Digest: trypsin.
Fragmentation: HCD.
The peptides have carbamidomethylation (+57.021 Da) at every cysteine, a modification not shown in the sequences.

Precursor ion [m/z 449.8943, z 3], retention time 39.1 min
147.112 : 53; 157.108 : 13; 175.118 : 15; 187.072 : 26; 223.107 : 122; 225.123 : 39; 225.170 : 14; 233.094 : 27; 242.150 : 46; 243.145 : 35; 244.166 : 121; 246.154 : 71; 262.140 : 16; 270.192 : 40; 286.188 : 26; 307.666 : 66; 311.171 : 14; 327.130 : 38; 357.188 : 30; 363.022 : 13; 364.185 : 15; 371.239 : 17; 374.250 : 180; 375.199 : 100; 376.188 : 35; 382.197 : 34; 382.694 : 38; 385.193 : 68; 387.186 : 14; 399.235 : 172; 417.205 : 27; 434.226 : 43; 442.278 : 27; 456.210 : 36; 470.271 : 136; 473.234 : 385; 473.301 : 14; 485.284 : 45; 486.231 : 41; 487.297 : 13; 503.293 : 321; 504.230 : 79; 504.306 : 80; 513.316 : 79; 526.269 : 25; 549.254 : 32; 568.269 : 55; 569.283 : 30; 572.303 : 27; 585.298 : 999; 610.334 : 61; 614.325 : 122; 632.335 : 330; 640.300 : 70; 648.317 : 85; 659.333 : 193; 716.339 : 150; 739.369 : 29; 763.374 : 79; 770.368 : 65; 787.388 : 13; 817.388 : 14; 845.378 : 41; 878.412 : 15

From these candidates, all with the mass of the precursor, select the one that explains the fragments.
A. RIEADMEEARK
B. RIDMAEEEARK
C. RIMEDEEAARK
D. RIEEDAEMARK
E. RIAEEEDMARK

Candidate A: RIEADMEEARK.

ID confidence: high
Peak labels: 147.112 [y1] | 187.072 [int(AD)] | 243.145 [y4-H2O++] | 270.192 [b2] | 286.188 [y2-NH3] | 307.666 [y5-H2O++] | 357.188 [int(EAR)] | 371.239 [a3] | 374.250 [y3] | 399.235 [b3] | 442.278 [a4] | 470.271 [b4] | 485.284 [y4-H2O] | 486.231 [int(EEAR)] | 503.293 [y4] | 568.269 [b5-NH3] | 585.298 [b5] | 614.325 [y5-H2O] | 632.335 [y5] | 716.339 [b6] | 763.374 [y6] | 817.388 [a7] | 845.378 [b7]